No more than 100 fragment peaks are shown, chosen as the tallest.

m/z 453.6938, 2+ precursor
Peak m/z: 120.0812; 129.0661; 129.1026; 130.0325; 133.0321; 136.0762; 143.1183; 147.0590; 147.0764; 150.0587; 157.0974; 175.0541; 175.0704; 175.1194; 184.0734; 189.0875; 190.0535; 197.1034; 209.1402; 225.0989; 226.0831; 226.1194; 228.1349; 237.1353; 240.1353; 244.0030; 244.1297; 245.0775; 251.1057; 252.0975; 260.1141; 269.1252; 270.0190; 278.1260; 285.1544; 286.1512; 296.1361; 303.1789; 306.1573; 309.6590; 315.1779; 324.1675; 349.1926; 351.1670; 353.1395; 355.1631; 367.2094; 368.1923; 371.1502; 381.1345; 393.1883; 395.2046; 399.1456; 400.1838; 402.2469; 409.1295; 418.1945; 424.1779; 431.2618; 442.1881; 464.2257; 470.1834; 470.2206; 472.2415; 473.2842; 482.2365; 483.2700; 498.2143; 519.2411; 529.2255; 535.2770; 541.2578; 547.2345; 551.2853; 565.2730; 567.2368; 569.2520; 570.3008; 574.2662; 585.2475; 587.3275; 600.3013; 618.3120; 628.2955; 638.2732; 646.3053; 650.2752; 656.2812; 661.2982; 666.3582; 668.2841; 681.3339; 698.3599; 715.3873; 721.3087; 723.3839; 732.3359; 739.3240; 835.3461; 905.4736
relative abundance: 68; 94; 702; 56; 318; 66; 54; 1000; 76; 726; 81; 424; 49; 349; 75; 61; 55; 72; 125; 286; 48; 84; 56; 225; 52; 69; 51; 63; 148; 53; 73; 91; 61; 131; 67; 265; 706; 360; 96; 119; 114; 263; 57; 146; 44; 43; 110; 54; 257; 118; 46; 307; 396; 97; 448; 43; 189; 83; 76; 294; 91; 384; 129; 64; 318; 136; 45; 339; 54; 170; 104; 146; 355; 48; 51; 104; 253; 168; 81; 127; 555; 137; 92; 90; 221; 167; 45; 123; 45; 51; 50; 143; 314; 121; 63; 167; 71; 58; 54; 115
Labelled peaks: 147.0590 [a2] | 150.0587 [y1] | 175.0541 [b2] | 251.1057 [y2] | 278.1260 [internal-ASH-H2O] | 296.1361 [internal-ASH] | 306.1573 [internal-SHV-H2O] | 324.1675 [internal-SHV] | 395.2046 [internal-ASHV] | 399.1456 [internal-CASH] | 442.1881 [a5] | 470.1834 [b5] | 541.2578 [a6] | 569.2520 [b6] | 574.2662 [y5] | 638.2732 [b7-H2O] | 656.2812 [b7] | 661.2982 [y6] | 732.3359 [y7] | 739.3240 [b8-H2O] | 835.3461 [y8]
Possible sequences:
1. ACASHVSTM | very high
Elemental formula: C35H59N11O13S2
Calculated mass: 905.3735 Da
Matched intensity: 36%
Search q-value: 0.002
Protein: Drebrin-like protein (DBNL, Q9UJU6)
Residues: 96-104
Protein's organism: Homo sapiens

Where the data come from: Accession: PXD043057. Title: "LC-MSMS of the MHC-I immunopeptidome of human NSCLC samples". Organism(s): Homo sapiens. Experimental condition: material: lung tumor tissue; clinical group: non-small cell lung carcinoma; extract: MHC class I immunoprecipitation (W6/32), eluted peptides. Proteolytic digestion was not part of the sample preparation. Acquisition was done on orbitrap.